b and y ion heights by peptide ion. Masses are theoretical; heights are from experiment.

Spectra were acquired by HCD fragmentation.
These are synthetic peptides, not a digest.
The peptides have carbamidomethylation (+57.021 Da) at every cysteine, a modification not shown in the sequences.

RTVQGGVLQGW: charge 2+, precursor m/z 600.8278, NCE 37
205.097	64	y(1)+
258.156	2	b(2)+
262.119	53	y(2)+
271.656	5	b(5)++
300.167	5	b(6)++
357.224	4	b(3)+
390.177	4	y(3)+
485.283	12	b(4)+
498.783	4	b(10)++
542.305	5	b(5)+
599.326	42	b(6)+
698.394	100	b(7)+
811.478	61	b(8)+
939.537	53	b(9)+
996.559	30	b(10)+

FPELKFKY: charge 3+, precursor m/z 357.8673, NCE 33
182.081	90	y(1)+
245.128	17	b(2)+
310.176	100	y(2)+
349.715	10	y(5)++
374.171	16	b(3)+
414.237	6	y(6)++
457.245	71	y(3)+
462.763	68	y(7)++
585.340	60	y(4)+
615.350	27	b(5)+
698.424	54	y(5)+
827.466	49	y(6)+

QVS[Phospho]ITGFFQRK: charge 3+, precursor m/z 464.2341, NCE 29
147.113	4	y(1)+
216.140	4	y(3)++
228.134	4	b(2)+
289.674	13	y(4)++
303.214	5	y(2)+
363.208	14	y(5)++
391.719	31	y(6)++
431.272	26	y(3)+
442.243	100	y(7)++
498.785	7	y(8)++
578.341	42	y(4)+
582.284	7	y(9)++
725.409	11	y(5)+
782.431	17	y(6)+
883.478	9	y(7)+

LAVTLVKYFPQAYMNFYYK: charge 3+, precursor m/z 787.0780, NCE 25
147.113	7	y(1)+
185.128	100	b(2)+
284.197	32	b(3)+
310.176	17	y(2)+
385.245	25	b(4)+
433.199	1	y(6)++
473.239	13	y(3)+
498.329	23	b(5)+
514.731	9	y(7)++
518.315	2	b(9)++
550.250	2	y(8)++
566.842	3	b(10)++
597.397	13	b(6)+
620.308	8	y(4)+
630.871	6	b(11)++
662.805	91	y(10)++
666.390	13	b(12)++
725.492	3	b(7)+
734.351	27	y(5)+
736.339	6	y(11)++
747.921	2	b(13)++
817.871	1	y(12)++
865.391	44	y(6)+
881.919	32	y(13)++
888.555	19	b(8)+
931.453	53	y(14)++
943.997	3	b(16)++
987.995	35	y(15)++
1028.455	58	y(7)+
1035.624	53	b(9)+
1038.519	87	y(16)++
1088.053	48	y(17)++
1099.492	58	y(8)+
1123.571	17	y(18)++
1227.550	13	y(9)+
1260.735	3	b(11)+
1324.603	45	y(10)+
1331.772	5	b(12)+
1471.672	11	y(11)+
1634.735	11	y(12)+
1762.830	2	y(13)+

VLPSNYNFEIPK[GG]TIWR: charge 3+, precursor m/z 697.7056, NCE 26
175.119	3	y(1)+
213.160	32	b(2)+
361.198	5	y(2)+
457.764	99	y(6)++
474.282	4	y(3)+
514.306	13	y(7)++
575.330	8	y(4)+
652.362	1	y(9)++
709.383	1	y(10)++
790.915	2	y(11)++
817.468	3	y(5)+
847.936	4	y(12)++
891.452	5	y(13)++
914.521	75	y(6)+
939.979	100	y(14)++
996.521	1	y(15)++
1027.605	7	y(7)+
1064.505	2	b(9)+
1156.647	6	y(8)+
1303.716	3	y(9)+
1417.759	3	y(10)+